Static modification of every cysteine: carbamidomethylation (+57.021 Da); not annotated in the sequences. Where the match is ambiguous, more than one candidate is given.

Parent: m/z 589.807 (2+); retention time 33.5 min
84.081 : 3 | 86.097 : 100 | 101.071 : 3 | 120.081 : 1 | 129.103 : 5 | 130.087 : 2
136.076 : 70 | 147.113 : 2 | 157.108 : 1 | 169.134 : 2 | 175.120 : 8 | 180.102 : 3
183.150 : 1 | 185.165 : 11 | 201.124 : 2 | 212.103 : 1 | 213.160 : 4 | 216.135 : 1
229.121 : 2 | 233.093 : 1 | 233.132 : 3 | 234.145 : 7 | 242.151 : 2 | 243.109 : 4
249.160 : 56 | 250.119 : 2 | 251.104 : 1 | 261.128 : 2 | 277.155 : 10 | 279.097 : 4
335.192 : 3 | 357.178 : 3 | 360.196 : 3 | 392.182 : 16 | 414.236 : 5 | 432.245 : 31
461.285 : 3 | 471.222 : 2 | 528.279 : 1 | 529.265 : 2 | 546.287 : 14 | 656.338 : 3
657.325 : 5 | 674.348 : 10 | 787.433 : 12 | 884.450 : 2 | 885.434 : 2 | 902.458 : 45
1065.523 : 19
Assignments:
147.113: y1
234.145: y2
335.192: y3
432.245: y4
546.287: y5
674.348: y6
787.433: y7
902.458: y8
1065.523: y9
277.155: b2
392.182: b3
129.103: y1-H2O
130.087: y1-NH3
216.135: y2-H2O
414.236: y4-H2O
528.279: y5-H2O
529.265: y5-NH3
656.338: y6-H2O
657.325: y6-NH3
884.450: y8-H2O
885.434: y8-NH3
249.160: a2
212.103: NP internal
242.151: LQ internal
243.109: QN internal
251.104: YD-CO internal
279.097: YD internal
357.178: DLQ internal
471.222: DLQN internal
84.081: imm K-NH3
86.097: imm L/I
101.071: imm Q
136.076: imm Y
Top hit: IYDLQNPTSK
P(correct): 0.99
Could also be: none close
Formula: C52H83N13O18
Theoretical neutral mass: 1177.5979 Da
Share of listed intensity explained: 90%
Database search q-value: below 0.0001
Neutral mass: 1177.599 Da

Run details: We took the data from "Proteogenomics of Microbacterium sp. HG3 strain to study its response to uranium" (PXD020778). The analysed material came from Microbacterium sp. The sample: strain: HG3. Protease for the digest: trypsin. Instrument used: Q Exactive HF.